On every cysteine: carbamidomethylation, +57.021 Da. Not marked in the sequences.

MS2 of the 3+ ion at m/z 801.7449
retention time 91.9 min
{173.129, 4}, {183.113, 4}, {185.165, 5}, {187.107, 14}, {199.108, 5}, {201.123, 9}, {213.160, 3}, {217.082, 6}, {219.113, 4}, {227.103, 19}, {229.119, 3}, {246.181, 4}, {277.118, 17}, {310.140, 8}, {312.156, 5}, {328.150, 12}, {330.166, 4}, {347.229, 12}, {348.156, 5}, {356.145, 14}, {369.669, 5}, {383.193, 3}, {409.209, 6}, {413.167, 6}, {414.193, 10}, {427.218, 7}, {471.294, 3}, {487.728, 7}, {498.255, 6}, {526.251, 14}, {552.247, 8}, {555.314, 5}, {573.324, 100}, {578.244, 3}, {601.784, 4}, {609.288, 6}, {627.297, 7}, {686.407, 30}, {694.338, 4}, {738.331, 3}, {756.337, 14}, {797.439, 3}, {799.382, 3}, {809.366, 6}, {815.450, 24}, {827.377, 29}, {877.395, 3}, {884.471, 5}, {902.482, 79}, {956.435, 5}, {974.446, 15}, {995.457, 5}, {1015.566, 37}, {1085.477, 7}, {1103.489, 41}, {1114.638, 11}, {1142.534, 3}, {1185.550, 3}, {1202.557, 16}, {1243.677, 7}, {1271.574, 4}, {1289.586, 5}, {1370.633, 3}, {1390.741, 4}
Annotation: 246.181 -> y2, 347.229 -> y3, 573.324 -> y5, 686.407 -> y6, 815.450 -> y7, 902.482 -> y8, 1015.566 -> y9, 1114.638 -> y10, 1243.677 -> y11, 1390.741 -> y12, 187.107 -> b2, 1289.586 -> b12, 555.314 -> y5-H2O, 797.439 -> y7-H2O, 884.471 -> y8-H2O, 694.338 -> b7-H2O, 1142.534 -> b11-H2O, 1271.574 -> b12-H2O, 173.129 -> LS-CO internal, 183.113 -> LS-H2O internal, 185.165 -> VL-CO internal, 199.108 -> PE-CO internal, 201.123 -> LS internal, 213.160 -> VL internal, 217.082 -> SE internal, 219.113 -> AF internal, 227.103 -> PE internal, 229.119 -> EV internal, 277.118 -> FE internal, 310.140 -> PET-H2O internal, 312.156 -> LSE-H2O internal, 328.150 -> PET internal, 330.166 -> LSE internal, 348.156 -> EAF internal, 356.145 -> PEE internal, 413.167 -> PEEG internal, 427.218 -> SEIP internal, 526.251 -> PEEGL internal, 627.297 -> PEEGLT internal
Peptide matches:
- SVPEEGLTEAFEVLSEIPETVK (99%)
Elemental formula: C107H171N23O39
Theoretical neutral mass: 2402.2105 Da
Error: +1.0 ppm
Intensity explained: 71%
Species: Entamoeba histolytica
Neutral mass: 2402.213 Da

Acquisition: The sample is from Entamoeba histolytica HM-1:IMSS. Sample details: strain: HM-1:IMSS; material: trophozoites; genotype: empty vector (pEhEx-HA mock); treatment: DSP crosslinking; medium: BIS medium; extract: anti-HA co-immunoprecipitation eluate. The proteins were cleaved with trypsin. Data were collected on Orbitrap Fusion Lumos.